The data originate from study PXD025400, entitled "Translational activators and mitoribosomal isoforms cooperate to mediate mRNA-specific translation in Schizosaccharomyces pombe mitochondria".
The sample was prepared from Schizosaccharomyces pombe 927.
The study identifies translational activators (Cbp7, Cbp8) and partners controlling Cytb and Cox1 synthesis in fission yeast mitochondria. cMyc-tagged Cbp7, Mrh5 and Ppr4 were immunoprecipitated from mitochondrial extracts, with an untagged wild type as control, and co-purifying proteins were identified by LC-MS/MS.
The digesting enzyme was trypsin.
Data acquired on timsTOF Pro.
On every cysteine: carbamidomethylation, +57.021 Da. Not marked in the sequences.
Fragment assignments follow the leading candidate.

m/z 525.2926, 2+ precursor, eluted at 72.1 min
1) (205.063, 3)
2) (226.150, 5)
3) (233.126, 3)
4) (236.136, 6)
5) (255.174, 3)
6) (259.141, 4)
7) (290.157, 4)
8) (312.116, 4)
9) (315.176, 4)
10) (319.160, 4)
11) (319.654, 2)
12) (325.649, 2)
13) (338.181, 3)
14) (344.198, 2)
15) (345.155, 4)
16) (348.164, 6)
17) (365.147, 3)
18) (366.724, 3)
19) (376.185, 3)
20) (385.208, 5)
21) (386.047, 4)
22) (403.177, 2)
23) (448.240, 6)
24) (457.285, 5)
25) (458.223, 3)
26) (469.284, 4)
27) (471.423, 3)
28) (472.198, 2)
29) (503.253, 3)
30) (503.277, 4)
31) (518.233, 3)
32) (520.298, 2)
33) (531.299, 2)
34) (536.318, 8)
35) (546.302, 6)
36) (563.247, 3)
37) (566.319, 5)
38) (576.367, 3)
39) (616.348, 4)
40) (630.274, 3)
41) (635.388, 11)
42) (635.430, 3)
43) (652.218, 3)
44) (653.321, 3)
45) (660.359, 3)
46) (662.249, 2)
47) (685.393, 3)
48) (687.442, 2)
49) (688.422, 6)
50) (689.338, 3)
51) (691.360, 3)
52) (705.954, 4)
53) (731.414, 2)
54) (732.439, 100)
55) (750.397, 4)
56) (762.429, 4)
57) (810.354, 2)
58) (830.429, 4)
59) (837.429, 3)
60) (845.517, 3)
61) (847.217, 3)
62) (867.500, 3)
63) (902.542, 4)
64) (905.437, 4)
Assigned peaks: 732.439 y6 | 635.388 y5 | 536.318 y4 | 902.542 y8 | 290.157 a3 | 259.141 y2-NH3 | 845.517 y7 | 366.724 y6++ | 205.063 b2
Best match: M(ox)GLPVIFTR, probability 99%
Molecular formula: C48H80N12O12S
Calculated mass: 1048.5739 Da
Backbone bonds with an ion: 5 of 8
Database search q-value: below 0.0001
Protein match: Probable acid phosphatase SPBC4.06 (SPBC4.06, Q9USS6)
Location: 173-181
Stretches of unproven order: I6-R9